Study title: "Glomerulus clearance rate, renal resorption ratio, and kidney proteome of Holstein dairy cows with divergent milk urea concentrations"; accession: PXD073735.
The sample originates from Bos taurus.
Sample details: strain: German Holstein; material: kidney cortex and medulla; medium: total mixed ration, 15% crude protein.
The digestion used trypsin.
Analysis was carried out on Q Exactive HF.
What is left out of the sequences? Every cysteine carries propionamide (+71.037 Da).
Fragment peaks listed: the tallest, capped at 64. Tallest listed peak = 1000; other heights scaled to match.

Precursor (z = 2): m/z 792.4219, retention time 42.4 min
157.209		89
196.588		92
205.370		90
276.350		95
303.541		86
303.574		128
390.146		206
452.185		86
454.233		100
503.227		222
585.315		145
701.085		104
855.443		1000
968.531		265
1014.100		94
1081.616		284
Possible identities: {"SCQIIIPQNQVNR": "good, 90%"}
Modified residues: only the fixed ones; Chemical formula: C66H114N22O21S; Calculated mass: 1582.8250 Da; Matched intensity: 64%; Bond coverage: 4 of 12; Measured neutral mass: 1582.829 Da; Order not fixed by the main ion series: S1-Q3, P7-R13
Labelled peaks: 390.15 [b3+], 503.23 [b4+], 855.44 [y7+], 968.53 [y8+], 1081.62 [y9+]